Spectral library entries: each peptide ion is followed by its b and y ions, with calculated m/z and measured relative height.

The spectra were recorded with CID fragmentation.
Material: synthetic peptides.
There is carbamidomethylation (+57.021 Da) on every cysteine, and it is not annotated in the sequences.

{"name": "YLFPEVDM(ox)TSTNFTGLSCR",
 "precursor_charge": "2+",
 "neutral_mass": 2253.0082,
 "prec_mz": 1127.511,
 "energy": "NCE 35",
 "ions": [[915.904,100,"y16^2"],[989.438,55,"y17^2"],[1505.636,13,"y13"],[693.335,9,"y6"],[592.287,8,"y5"],[1142.526,8,"y10"],[1390.609,7,"y12"],[422.182,6,"y3"],[840.403,6,"y7"],[954.446,6,"y8"],[1243.574,6,"y11"],[1830.800,6,"y16"],[1055.494,5,"y9"],[1604.704,4,"y14"],[749.387,3,"b6"],[1832.841,3,"b16"],[864.414,2,"b7"],[1414.620,2,"b12"],[1561.688,2,"b13"],[1662.736,2,"b14"],[535.266,1,"y4"],[1011.449,1,"b8"],[1112.497,1,"b9"]]}

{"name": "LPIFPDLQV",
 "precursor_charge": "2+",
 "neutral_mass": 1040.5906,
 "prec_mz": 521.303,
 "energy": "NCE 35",
 "ions": [[924.519,100,"b8"],[471.297,55,"b4"],[796.460,42,"b7"],[571.309,24,"y5"],[683.376,16,"b6"],[246.145,8,"y2"],[324.228,6,"b3"],[718.377,6,"y6"],[359.229,3,"y3"],[474.256,3,"y4"],[568.349,3,"b5"]]}

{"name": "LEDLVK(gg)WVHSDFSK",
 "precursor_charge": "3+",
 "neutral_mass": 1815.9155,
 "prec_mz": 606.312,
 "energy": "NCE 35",
 "ions": [[787.902,100,"y12^2"],[624.312,36,"y9^2"],[673.846,30,"y10^2"],[243.134,18,"b2"],[730.388,17,"y11^2"],[358.161,16,"b3"],[852.423,15,"y13^2"],[720.331,13,"y6"],[503.243,12,"y8^2"],[381.213,8,"y3"],[570.313,8,"b5"],[583.272,7,"y5"],[718.862,6,"b11^2"],[471.245,5,"b4"],[819.400,4,"y7"],[360.669,3,"y6^2"],[410.203,3,"y7^2"],[812.451,3,"b6"],[1005.479,3,"y8"],[496.240,2,"y4"],[835.912,2,"b13^2"],[998.531,2,"b7"],[549.303,1,"b8^2"]]}

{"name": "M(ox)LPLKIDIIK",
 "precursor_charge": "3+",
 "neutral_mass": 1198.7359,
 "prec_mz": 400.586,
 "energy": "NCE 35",
 "ions": [[470.315,100,"y8^2"],[471.264,70,"b4"],[373.281,25,"y3"],[261.127,13,"b2"],[300.183,13,"b5^2"],[526.858,9,"y9^2"],[301.200,8,"y5^2"],[356.725,6,"b6^2"],[147.113,4,"y1"],[260.197,4,"y2"],[365.247,4,"y6^2"],[421.789,4,"y7^2"],[488.308,4,"y4"],[601.392,4,"y5"],[130.602,2,"y2^2"],[358.180,2,"b3"]]}

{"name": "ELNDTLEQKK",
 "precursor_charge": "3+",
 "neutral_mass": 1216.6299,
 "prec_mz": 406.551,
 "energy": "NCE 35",
 "ions": [[323.200,100,"y5^2"],[488.259,74,"y8^2"],[431.237,71,"y7^2"],[536.269,32,"b9^2"],[975.511,22,"y8"],[861.468,8,"y7"],[243.134,7,"b2"],[147.113,6,"y1"],[532.309,4,"y4"],[645.393,3,"y5"],[357.177,2,"b3"],[373.724,2,"y6^2"],[472.204,2,"b4"],[544.801,2,"y9^2"],[573.251,2,"b5"],[1071.532,2,"b9"],[275.208,1,"y2"],[686.336,1,"b6"],[746.441,1,"y6"],[943.437,1,"b8"]]}

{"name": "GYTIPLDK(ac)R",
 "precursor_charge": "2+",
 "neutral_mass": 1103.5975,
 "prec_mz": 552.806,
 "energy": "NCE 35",
 "ions": [[670.388,100,"y5"],[435.224,25,"b4"],[322.140,11,"b3"],[335.698,5,"y5^2"],[524.295,5,"y8^2"],[392.240,4,"y6^2"],[783.472,4,"y6"],[442.764,3,"y7^2"],[460.251,3,"y3"],[884.520,2,"y7"],[221.092,1,"b2"],[345.224,1,"y2"],[532.277,1,"b5"],[573.336,1,"y4"],[645.361,1,"b6"]]}

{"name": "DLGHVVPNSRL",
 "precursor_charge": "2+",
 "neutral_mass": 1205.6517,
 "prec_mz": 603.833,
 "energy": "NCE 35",
 "ions": [[586.331,100,"y5"],[685.399,82,"y6"],[784.468,57,"y7"],[522.267,53,"b5"],[621.336,46,"b6"],[546.320,39,"y10^2"],[489.778,31,"y9^2"],[423.199,30,"b4"],[461.267,26,"y8^2"],[538.286,13,"b10^2"],[392.737,3,"y7^2"],[489.278,3,"y4"],[718.388,3,"b7"],[832.431,3,"b8"],[343.203,2,"y6^2"],[375.235,2,"y3"],[978.548,2,"y9"],[261.637,1,"b5^2"],[293.669,1,"y5^2"],[921.526,1,"y8"]]}

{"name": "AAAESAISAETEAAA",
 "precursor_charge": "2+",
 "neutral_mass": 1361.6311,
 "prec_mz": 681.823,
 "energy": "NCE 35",
 "ions": [[614.314,100,"b7"],[749.331,88,"y8"],[901.426,41,"b10"],[591.262,34,"y6"],[772.384,32,"b9"],[462.219,22,"y5"],[1202.554,17,"b13"],[501.230,15,"b6"],[662.299,12,"y7"],[701.346,12,"b8"],[862.415,12,"y9"],[1131.516,10,"b12"],[343.161,5,"b4"],[1002.474,5,"b11"],[1020.484,5,"y11"],[933.452,2,"y10"]]}

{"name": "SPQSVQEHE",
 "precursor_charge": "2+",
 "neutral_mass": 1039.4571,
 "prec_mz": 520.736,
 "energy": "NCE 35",
 "ions": [[728.321,100,"y6"],[477.220,95,"y8^2"],[542.221,44,"y4"],[428.693,37,"y7^2"],[447.209,37,"b8^2"],[641.289,33,"y5"],[856.380,29,"y7"],[414.162,27,"y3"],[499.251,21,"b5"],[285.119,17,"y2"],[185.092,12,"b2"],[400.183,12,"b4"],[313.151,10,"b3"],[756.352,9,"b7"],[364.664,8,"y6^2"],[627.310,8,"b6"],[893.411,5,"b8"],[271.614,3,"y4^2"],[321.148,3,"y5^2"]]}

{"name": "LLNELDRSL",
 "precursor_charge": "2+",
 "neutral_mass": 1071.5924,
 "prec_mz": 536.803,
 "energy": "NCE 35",
 "ions": [[846.432,100,"y7"],[470.261,67,"b4"],[490.262,44,"y4"],[603.346,42,"y5"],[471.256,33,"b8^2"],[480.261,30,"y8^2"],[227.175,23,"b2"],[423.719,21,"y7^2"],[732.389,19,"y6"],[854.473,14,"b7"],[375.235,12,"y3"],[583.345,11,"b5"],[341.218,9,"b3"],[698.372,9,"b6"],[941.505,8,"b8"],[219.134,7,"y2"],[959.516,6,"y8"]]}

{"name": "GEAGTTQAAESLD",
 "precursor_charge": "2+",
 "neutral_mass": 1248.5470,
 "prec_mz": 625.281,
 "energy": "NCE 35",
 "ions": [[916.401,100,"b10"],[605.278,49,"y6"],[834.384,49,"y8"],[334.161,44,"y3"],[787.358,40,"b9"],[463.203,38,"y4"],[645.284,38,"b7"],[534.241,32,"y5"],[1003.433,30,"b11"],[416.178,27,"b5"],[716.321,24,"b8"],[517.225,14,"b6"],[733.336,14,"y7"],[992.453,10,"y10"],[247.129,6,"y2"],[935.432,6,"y9"],[258.108,5,"b3"],[1116.517,5,"b12"]]}